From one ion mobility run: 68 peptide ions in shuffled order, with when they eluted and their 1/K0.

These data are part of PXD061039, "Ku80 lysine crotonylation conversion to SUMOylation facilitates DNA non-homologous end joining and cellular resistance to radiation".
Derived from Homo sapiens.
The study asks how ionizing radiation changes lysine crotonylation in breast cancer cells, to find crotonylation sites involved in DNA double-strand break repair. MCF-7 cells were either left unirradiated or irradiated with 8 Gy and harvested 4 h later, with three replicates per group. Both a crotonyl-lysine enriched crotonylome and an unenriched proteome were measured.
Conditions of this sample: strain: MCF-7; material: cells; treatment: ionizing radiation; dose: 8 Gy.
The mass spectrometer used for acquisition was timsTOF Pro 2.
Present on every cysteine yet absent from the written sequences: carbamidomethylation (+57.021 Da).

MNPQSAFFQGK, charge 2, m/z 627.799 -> 1/K0 0.935, RT 28.0 min
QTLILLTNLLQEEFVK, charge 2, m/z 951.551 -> 1/K0 1.202, RT 85.8 min
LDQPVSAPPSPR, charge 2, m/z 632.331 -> 1/K0 0.932, RT 16.0 min
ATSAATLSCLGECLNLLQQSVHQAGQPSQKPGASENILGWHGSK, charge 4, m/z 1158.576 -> 1/K0 1.288, RT 70.2 min
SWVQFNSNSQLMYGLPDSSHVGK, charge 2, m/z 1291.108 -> 1/K0 1.322, RT 58.1 min
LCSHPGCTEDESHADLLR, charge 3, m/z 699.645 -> 1/K0 0.908, RT 12.4 min
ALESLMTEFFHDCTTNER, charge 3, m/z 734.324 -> 1/K0 0.896, RT 68.0 min
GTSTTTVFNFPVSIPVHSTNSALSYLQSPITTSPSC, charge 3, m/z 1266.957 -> 1/K0 1.184, RT 82.7 min
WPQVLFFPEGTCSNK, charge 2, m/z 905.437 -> 1/K0 1.118, RT 70.2 min
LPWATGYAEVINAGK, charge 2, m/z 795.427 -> 1/K0 1.070, RT 56.4 min
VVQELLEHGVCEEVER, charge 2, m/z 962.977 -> 1/K0 1.193, RT 37.6 min
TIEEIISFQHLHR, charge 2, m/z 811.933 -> 1/K0 1.116, RT 39.0 min
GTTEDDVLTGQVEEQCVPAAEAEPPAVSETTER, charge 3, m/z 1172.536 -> 1/K0 1.087, RT 50.3 min
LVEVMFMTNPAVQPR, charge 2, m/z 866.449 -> 1/K0 1.152, RT 59.9 min
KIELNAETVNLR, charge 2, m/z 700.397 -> 1/K0 1.009, RT 27.7 min
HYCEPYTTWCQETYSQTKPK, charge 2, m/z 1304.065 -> 1/K0 1.280, RT 23.5 min
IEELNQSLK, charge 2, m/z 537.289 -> 1/K0 0.897, RT 15.7 min
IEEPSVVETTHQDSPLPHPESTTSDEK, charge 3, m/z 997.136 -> 1/K0 1.130, RT 28.5 min
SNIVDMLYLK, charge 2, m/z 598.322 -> 1/K0 0.928, RT 61.6 min
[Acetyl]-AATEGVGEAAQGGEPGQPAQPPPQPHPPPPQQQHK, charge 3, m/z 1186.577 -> 1/K0 1.180, RT 22.8 min
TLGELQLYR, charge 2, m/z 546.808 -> 1/K0 0.897, RT 35.9 min
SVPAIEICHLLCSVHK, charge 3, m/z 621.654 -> 1/K0 0.861, RT 51.2 min
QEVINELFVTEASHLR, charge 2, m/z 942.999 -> 1/K0 1.226, RT 58.1 min
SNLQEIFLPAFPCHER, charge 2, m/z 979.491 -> 1/K0 1.195, RT 59.5 min
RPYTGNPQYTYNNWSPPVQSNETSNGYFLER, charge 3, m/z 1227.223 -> 1/K0 1.111, RT 50.9 min
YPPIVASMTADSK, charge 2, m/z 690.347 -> 1/K0 0.996, RT 36.4 min
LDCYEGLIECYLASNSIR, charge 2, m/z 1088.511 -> 1/K0 1.220, RT 77.0 min
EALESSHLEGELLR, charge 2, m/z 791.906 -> 1/K0 1.096, RT 33.5 min
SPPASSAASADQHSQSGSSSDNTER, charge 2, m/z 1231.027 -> 1/K0 1.261, RT 4.3 min
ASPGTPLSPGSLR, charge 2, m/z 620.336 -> 1/K0 0.929, RT 23.0 min
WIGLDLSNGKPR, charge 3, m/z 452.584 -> 1/K0 0.799, RT 34.7 min
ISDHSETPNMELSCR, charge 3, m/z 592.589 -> 1/K0 0.818, RT 14.8 min
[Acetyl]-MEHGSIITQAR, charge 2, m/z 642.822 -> 1/K0 0.961, RT 22.8 min
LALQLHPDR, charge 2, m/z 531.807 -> 1/K0 0.899, RT 17.5 min
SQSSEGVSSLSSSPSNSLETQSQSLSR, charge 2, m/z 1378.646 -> 1/K0 1.330, RT 32.7 min
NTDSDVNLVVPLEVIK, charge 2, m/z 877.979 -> 1/K0 1.107, RT 69.9 min
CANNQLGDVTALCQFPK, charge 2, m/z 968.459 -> 1/K0 1.158, RT 49.4 min
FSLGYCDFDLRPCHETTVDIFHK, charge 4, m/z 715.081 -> 1/K0 0.944, RT 58.9 min
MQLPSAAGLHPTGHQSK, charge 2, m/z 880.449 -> 1/K0 1.124, RT 16.1 min
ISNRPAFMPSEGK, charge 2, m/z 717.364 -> 1/K0 1.008, RT 14.7 min
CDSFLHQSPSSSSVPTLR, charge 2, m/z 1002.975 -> 1/K0 1.162, RT 32.4 min
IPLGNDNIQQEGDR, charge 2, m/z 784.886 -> 1/K0 1.036, RT 19.7 min
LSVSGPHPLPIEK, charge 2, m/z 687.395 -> 1/K0 0.995, RT 26.3 min
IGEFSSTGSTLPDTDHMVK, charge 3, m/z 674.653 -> 1/K0 0.875, RT 34.8 min
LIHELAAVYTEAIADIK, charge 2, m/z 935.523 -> 1/K0 1.259, RT 73.6 min
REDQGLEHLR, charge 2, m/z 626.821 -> 1/K0 0.958, RT 5.9 min
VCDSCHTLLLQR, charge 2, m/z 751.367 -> 1/K0 1.033, RT 17.0 min
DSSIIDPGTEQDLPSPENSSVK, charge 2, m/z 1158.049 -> 1/K0 1.239, RT 45.2 min
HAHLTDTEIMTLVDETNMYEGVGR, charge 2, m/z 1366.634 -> 1/K0 1.347, RT 61.2 min
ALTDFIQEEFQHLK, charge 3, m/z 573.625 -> 1/K0 0.850, RT 75.6 min
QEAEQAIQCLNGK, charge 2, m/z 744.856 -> 1/K0 0.997, RT 18.7 min
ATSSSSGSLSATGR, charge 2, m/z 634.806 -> 1/K0 0.913, RT 1.7 min
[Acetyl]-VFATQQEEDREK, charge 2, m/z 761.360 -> 1/K0 1.018, RT 15.0 min
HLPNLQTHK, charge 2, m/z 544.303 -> 1/K0 0.869, RT 4.2 min
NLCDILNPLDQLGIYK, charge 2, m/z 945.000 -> 1/K0 1.169, RT 82.2 min
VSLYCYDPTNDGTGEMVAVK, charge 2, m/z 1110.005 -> 1/K0 1.229, RT 50.4 min
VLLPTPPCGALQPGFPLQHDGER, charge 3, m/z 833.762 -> 1/K0 0.963, RT 61.3 min
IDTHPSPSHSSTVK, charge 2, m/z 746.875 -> 1/K0 1.012, RT 1.5 min
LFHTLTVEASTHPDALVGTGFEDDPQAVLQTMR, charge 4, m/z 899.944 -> 1/K0 0.975, RT 70.1 min
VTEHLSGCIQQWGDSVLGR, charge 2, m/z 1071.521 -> 1/K0 1.228, RT 51.3 min
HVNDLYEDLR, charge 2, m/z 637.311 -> 1/K0 0.966, RT 22.5 min
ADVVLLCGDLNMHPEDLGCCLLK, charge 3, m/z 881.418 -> 1/K0 0.990, RT 74.1 min
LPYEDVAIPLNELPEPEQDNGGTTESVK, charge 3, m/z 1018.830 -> 1/K0 1.036, RT 69.1 min
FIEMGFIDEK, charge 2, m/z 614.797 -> 1/K0 0.941, RT 51.6 min
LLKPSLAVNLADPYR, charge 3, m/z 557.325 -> 1/K0 0.861, RT 47.9 min
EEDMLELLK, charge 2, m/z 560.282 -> 1/K0 0.907, RT 55.2 min
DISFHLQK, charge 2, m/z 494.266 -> 1/K0 0.853, RT 22.2 min
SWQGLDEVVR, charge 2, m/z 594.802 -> 1/K0 0.904, RT 38.3 min